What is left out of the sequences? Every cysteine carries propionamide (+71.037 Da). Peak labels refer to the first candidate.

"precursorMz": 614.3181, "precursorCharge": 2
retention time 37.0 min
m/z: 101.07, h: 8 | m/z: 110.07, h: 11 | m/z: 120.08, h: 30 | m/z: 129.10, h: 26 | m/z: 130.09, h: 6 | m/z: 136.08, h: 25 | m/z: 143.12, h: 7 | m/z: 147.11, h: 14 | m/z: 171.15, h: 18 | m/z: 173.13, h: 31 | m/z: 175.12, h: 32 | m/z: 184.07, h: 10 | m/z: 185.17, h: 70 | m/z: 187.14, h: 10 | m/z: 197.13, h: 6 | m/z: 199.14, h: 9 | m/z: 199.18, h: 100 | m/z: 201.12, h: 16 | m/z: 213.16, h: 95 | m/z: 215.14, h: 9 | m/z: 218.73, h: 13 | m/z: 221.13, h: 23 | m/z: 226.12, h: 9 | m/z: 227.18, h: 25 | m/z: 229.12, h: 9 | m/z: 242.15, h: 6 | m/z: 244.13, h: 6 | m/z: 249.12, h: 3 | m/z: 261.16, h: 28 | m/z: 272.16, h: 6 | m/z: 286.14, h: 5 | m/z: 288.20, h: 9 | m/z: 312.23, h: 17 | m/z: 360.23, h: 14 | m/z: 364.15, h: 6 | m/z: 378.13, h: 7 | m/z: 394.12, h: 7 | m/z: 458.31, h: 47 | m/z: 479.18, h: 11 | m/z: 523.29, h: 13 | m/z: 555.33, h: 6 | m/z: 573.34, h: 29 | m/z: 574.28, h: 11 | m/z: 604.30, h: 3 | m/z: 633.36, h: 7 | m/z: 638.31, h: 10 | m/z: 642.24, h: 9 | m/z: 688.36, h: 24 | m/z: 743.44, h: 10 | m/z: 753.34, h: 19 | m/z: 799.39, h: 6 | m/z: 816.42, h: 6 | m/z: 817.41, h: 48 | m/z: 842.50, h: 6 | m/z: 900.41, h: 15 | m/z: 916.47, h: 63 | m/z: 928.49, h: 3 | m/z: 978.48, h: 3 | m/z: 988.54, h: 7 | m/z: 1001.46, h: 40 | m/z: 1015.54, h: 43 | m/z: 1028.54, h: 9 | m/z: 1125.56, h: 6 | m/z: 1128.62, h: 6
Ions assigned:
147.11: y1
261.16: y2
360.23: y3
523.29: y4
638.31: y5
753.34: y6
900.41: y7
1001.46: y8
227.18: b2
129.10: y1-H2O
130.09: y1-NH3
244.13: y2-NH3
199.18: a2
364.15: TFD internal
378.13: FDD internal
394.12: DDY internal
479.18: TFDD internal
120.08: immonium F
136.08: immonium Y
Plausible peptides:
1) LITFDDYVNK, probability 99%
Calculated mass: 1226.6183 Da
Cleavages seen: 8 of 9
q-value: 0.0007
Termini: one end was not made by the enzyme
Residues whose order the peaks leave open: none

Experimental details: For digestion, trypsin was used. Measurements were performed with Q Exactive as the instrument.